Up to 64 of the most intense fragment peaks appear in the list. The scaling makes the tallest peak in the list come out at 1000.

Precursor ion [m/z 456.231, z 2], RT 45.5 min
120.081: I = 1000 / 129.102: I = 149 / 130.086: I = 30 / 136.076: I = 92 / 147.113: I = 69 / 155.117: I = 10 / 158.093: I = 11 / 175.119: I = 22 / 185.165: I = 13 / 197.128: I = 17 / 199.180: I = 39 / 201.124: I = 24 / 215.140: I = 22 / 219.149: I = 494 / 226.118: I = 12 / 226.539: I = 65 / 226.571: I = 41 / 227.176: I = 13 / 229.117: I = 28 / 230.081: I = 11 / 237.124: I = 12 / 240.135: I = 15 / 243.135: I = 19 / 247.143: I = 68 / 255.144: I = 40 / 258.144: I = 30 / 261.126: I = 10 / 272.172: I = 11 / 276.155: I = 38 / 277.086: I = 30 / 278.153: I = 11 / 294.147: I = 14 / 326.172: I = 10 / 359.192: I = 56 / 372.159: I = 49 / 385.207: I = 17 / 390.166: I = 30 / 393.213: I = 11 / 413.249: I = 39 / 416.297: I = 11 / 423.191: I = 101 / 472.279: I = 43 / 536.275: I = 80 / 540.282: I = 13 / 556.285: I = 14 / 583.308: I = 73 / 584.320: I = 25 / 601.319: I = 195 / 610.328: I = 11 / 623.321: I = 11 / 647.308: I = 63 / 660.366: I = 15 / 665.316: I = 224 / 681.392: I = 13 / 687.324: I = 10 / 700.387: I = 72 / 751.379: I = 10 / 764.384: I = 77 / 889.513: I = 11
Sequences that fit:
1. FVEIM(ox)EK (confidence 99%)
Formula: C41H66N8O13S
Bonds covered: 6 of 6
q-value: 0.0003
Neutral mass: 910.447 Da
Residues the ladder does not order: none
Peaks accounted for: imm(F) = 120.08, y1-H2O = 129.10, y1-NH3 = 130.09, y1 = 147.11, internal VE-CO = 201.12, internal EI-CO = 215.14, a2 = 219.15, internal VE = 229.12, internal EI = 243.14, b2 = 247.14, y2-H2O = 258.14, internal IM(ox) = 261.13, y2 = 276.16, internal M(ox)E = 277.09, y3-CH4SO = 359.19, internal EIM(ox)-H2O = 372.16, internal EIM(ox) = 390.17, y3 = 423.19, y4-CH4SO = 472.28, y4 = 536.28, y5-CH4SO = 601.32, y5-H2O = 647.31, y5 = 665.32, y6-CH4SO = 700.39, y6 = 764.38

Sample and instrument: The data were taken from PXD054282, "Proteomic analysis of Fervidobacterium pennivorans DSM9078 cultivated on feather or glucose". In terms of species, the sample is from Fervidobacterium pennivorans DSM 9078. Recorded for this sample: strain: DSM 9078; genome: CP003260. Digested with trypsin. Mass spectrometer: Orbitrap Exploris 480.